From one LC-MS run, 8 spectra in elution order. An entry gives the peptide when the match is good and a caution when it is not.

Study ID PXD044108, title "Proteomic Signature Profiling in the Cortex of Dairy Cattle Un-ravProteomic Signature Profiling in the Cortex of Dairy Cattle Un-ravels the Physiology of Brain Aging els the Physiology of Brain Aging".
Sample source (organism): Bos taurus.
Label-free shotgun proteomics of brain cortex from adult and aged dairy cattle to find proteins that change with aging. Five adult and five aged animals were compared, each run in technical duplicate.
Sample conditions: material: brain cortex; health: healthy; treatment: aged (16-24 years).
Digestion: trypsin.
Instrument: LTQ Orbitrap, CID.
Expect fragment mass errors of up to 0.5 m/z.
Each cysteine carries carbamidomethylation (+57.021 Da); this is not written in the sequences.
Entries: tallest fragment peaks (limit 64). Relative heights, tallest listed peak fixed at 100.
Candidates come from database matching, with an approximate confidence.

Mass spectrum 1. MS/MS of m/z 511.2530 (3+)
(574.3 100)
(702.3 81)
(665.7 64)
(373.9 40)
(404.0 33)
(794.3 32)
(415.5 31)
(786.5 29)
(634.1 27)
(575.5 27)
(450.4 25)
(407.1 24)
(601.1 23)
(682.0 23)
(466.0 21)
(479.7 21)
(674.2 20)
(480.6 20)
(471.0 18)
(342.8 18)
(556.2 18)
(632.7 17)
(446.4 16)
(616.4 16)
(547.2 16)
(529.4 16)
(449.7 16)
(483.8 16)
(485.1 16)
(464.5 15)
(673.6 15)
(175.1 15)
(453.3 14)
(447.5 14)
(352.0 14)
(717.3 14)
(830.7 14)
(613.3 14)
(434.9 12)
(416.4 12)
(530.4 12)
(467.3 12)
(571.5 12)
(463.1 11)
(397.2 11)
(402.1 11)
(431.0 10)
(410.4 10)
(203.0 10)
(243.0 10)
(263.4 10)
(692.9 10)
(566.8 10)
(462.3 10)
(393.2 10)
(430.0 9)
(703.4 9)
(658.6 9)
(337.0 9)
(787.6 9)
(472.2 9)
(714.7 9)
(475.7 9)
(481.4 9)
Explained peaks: 175.1 y1 +R, 404.0 y3 +ND, 574.3 y5 +GL, 702.3 y6 +Q, 665.7 y11^2+, 203.0 b2 +SN[Deamidated], 717.3 b6, 415.5 b7^2+ +I, 479.7 b8^2+ +Q, 575.5 y5 isotope, 703.4 y6 isotope
Best candidate: SN[Deamidated]EKEQIQGLNDR
Certainty: 0.55
Competing matches: SN[Deamidated]EKEQLQGLNDR, 0.35
Neutral mass: 1530.737 Da

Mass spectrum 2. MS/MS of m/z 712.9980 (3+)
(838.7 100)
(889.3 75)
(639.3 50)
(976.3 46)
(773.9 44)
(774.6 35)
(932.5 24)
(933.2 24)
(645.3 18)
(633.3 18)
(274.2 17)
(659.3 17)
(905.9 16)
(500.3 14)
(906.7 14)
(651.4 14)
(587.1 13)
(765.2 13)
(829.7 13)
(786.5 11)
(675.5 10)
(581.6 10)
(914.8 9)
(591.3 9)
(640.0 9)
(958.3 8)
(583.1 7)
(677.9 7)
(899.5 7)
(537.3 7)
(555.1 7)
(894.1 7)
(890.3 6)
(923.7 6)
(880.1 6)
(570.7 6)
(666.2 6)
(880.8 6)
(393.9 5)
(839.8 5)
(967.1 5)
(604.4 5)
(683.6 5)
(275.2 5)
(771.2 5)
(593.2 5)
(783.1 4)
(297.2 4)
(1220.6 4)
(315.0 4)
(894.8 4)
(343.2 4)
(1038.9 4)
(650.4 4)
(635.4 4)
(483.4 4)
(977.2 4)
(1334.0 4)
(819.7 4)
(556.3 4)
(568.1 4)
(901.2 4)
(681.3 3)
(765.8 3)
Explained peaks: 500.3 y4, 786.5 y7 +ASK, 393.9 y7^2+, 899.5 y8 +L, 659.3 y11^2+ +CQE, 773.9 y13^2+ +ET, 838.7 y14^2+ +E, 889.3 y15^2+ +T, 976.3 y17^2+ +SS, 651.4 y17^3+, 591.3 b6, 819.7 b15^2+, 765.2 y13-H2O^2+, 829.7 y14-H2O^2+, 343.2 b4-H2O, 1220.6 b11-H2O, 274.2 b3 or y2, 645.3 y17-H2O^3+ or y17-NH3^3+, 932.5 y16^2+ or b17^2+
Best candidate: AN[Deamidated]SSTEETCQELASKPEVR
Certainty: 0.50
Competing matches: ANSSTEETCQ[Deamidated]ELASKPEVR, 0.45
Neutral mass: 2135.972 Da

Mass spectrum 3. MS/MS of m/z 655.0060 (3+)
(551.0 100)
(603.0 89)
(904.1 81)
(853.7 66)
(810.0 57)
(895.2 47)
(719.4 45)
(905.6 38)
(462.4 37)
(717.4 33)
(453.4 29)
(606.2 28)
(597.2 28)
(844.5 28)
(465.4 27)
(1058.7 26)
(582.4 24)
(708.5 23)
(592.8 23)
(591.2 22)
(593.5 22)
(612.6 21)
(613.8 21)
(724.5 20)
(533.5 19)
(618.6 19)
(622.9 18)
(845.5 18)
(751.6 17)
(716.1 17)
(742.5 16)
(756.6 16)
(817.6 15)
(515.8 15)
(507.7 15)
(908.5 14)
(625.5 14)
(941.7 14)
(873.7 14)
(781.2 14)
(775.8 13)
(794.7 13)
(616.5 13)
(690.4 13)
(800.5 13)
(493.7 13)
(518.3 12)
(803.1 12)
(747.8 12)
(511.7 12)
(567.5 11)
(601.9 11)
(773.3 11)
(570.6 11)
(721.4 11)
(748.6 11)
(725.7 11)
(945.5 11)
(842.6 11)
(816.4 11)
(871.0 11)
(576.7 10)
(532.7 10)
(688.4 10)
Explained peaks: 462.4 y4, 533.5 y5 +A, 719.4 y7 +SV, 905.6 y8 +W, 717.4 y13^2+, 810.0 y15^2+ +GQ, 853.7 y16^2+ +S, 904.1 y17^2+ +T, 603.0 y17^3+, 1058.7 b11, 622.9 b12^2+ +W, 716.1 b14^2+ +SV, 751.6 b15^2+ +A, 895.2 b18^2+ +STV
Best candidate: GVTSGQEN[Deamidated]GKVWSVASTVR
Certainty: 0.90
Precursor error: +7.9 ppm | Neutral mass: 1961.996 Da | Order taken from the database: G1-V2, G5-Q6, E7-V11, S13-V14, S16-V18

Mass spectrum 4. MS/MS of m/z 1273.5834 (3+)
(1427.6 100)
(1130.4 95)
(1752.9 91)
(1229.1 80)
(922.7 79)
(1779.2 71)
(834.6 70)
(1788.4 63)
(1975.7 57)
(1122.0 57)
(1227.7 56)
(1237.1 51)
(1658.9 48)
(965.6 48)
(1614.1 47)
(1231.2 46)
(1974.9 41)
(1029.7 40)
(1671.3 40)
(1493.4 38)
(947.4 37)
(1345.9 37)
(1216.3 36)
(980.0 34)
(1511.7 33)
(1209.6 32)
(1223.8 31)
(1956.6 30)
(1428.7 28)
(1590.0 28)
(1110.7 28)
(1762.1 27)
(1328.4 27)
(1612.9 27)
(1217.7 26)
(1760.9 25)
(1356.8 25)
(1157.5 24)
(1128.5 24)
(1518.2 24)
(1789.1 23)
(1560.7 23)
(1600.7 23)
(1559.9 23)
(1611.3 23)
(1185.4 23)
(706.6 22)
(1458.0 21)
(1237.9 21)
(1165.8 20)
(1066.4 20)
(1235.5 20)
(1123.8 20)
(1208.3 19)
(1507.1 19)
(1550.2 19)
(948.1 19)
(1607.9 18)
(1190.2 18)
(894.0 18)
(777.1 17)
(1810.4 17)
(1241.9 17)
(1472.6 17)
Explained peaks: 834.6 y7, 947.4 y8 +L, 1110.7 y9 +Y, 1241.9 y10 +M, 1658.9 y14, 894.0 y15^2+ +Q, 922.7 y16^2+ +G, 1029.7 y18^2+ +TI, 1130.4 y20^2+ +SN[Deamidated], 1614.1 y29^2+, 965.6 b9, 1128.5 b10 +Y, 1227.7 b11 +V, 1559.9 b14 +CTA, 1493.4 b27^2+, 1671.3 b30^2+ +EVQ, 1752.9 b31^2+ +Y, 1788.4 b32^2+ +A, 1209.6 b11-H2O, 1237.1 b23-H2O^2+, 1427.6 y25^2+ or b26-H2O^2+, 1560.7 b14 isotope
Best candidate: SIQYTDAGEYVCTASN[Deamidated]TIGQDSQSMYLEVQYAPK
Certainty: 0.80
Competing matches: SIQYTDAGEYVCTASNTIGQ[Deamidated]DSQSMYLEVQYAPK, 0.10
Neutral mass: 3817.728 Da

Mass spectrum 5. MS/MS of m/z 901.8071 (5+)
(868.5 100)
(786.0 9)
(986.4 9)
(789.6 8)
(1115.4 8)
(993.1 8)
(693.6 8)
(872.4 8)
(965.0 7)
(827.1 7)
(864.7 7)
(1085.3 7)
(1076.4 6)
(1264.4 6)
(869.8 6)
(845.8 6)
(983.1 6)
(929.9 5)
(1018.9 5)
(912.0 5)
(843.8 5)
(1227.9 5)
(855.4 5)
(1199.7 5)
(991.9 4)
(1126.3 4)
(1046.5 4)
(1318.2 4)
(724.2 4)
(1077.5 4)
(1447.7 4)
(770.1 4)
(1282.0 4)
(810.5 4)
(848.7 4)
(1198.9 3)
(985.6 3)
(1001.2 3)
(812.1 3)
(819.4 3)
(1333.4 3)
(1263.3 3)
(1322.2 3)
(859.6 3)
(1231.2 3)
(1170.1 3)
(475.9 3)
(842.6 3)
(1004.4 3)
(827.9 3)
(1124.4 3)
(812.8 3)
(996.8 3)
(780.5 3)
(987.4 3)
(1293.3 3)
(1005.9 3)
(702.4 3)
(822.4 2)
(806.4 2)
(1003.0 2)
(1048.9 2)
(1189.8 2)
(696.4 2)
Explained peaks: 693.6 y6, 822.4 y7 +E, 1199.7 y10 +TFE, 986.4 y17^2+
Best candidate: APHETYDVYCYVDHLDGDVFHITAPNKFTFEEAGEECK at M+1
Certainty: 0.40
Competing matches: APHETYDVYCYVDHLDGDVFHITAPN[Deamidated]KFTFEEAGEECK, 0.40
Neutral mass: 4503.999 Da (M+1 peak)

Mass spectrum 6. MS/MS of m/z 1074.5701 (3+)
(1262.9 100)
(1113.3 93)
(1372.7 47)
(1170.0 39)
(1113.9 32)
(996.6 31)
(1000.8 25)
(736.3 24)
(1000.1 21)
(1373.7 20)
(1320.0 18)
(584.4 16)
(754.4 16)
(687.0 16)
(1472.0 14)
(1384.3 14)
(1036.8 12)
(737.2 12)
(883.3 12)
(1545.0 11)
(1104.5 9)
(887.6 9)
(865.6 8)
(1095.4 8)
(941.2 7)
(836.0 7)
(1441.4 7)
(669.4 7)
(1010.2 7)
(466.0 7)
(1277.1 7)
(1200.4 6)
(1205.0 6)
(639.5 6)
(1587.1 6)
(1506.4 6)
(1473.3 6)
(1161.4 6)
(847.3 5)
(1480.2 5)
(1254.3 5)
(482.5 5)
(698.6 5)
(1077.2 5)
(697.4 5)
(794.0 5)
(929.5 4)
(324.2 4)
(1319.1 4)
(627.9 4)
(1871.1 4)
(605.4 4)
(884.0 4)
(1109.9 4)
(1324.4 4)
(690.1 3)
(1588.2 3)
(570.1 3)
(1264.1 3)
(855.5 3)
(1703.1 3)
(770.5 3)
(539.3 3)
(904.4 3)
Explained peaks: 1372.7 y12, 687.0 y12^2+, 1472.0 y13 +V, 1587.1 y14 +D, 794.0 y14^2+, 1113.3 y20^2+, 1170.0 y21^2+ +L, 1262.9 y22^2+ +W, 1441.4 y25^2+ +DEI, 1036.8 y27^3+ +PE, 584.4 b5, 697.4 b6 +I, 883.3 b7 +W, 996.6 b8 +L, 865.6 b7-H2O, 669.4 a6, 855.5 a7, 1000.1 y18^2+ or b18-H2O^2+, 1104.5 y20-H2O^2+ or y20-NH3^2+, 1373.7 y12 isotope, 1588.2 y14 isotope
Best candidate: IPEDEIWLPEPESVDVPAKPITTTFLQR at M+1
Certainty: 0.90
Neutral mass: 3220.688 Da (M+1 peak) | Order taken from the database: P2-E3, D4-E5, P9-V14, P17-R28

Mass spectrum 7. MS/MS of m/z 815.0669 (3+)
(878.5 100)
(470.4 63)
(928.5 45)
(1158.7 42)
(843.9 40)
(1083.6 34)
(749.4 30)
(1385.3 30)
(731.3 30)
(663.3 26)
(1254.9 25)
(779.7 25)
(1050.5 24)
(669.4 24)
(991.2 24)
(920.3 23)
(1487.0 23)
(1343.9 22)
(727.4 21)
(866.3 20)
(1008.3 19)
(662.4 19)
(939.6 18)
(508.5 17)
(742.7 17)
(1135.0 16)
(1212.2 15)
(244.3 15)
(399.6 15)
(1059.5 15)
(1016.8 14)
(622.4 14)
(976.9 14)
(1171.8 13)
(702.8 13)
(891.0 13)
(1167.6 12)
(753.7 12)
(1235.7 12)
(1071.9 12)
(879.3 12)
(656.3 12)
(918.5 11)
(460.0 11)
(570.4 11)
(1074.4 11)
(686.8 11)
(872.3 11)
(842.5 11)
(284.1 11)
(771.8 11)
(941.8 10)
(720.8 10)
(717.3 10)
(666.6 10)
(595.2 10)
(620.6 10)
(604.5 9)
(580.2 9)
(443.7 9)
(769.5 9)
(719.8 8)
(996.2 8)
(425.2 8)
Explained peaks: 842.5 y8, 939.6 y9 +P, 470.4 y9^2+, 1167.6 y11 +N[Deamidated]L, 878.5 y16^2+, 928.5 y17^2+ +V, 1050.5 y19^2+ +ED, 1135.0 b21^2+, 669.4 b6-H2O or y6-NH3
Best candidate: ETIEDVEEMLSN[Deamidated]LPGVTSVHSR
Certainty: 0.60
Competing matches: ETIEDVEEMLSNLPGVTSVHSR at M+1, 0.20
Neutral mass: 2442.179 Da

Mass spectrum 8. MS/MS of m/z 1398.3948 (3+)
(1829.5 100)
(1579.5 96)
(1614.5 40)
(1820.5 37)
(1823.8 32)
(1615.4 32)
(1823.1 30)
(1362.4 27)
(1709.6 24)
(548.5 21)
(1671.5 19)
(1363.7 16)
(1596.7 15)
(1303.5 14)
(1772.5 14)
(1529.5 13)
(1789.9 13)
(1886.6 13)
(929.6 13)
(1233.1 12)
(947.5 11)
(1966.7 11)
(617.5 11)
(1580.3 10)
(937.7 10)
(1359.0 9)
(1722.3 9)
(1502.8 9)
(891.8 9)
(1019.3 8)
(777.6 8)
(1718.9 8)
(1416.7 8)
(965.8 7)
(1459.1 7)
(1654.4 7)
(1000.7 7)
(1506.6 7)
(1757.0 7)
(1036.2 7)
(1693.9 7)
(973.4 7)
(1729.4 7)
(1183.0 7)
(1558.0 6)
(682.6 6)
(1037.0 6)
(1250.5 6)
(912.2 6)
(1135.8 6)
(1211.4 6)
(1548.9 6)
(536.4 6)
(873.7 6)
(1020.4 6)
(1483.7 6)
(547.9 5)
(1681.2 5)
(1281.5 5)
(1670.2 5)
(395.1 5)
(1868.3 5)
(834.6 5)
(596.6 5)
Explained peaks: 548.5 y5, 891.8 y8 +DLD, 1135.8 y10 +ML, 1718.9 y15, 1281.5 y23^2+, 1579.5 y29^2+, 1614.5 y30^2+ +A, 1671.5 y31^2+ +I, 1722.3 y32^2+ +T, 1772.5 y33^2+ +T, 1829.5 y34^2+ +N, 1303.5 y36^3+ +HI, 536.4 b5, 965.8 b9, 1233.1 b12 +APV, 1459.1 b14 +LI, 1359.0 b26^2+, 1709.6 b32^2+, 1823.8 b34^2+ +LD, 873.7 y8-H2O, 834.6 b8-H2O, 947.5 b9-H2O
Best candidate: AVDHINTTIAPVLISSGLSVVEQ[Deamidated]EKLDNLMLDLDGTENK
Certainty: 0.40
Competing matches: AVDHINTTIAPVLISSGLSVVEQEKLDN[Deamidated]LMLDLDGTENK, 0.30; AVDHINTTIAPVLISSGLSVVEQEKLDNLMLDLDGTEN[Deamidated]K, 0.05
Neutral mass: 4192.163 Da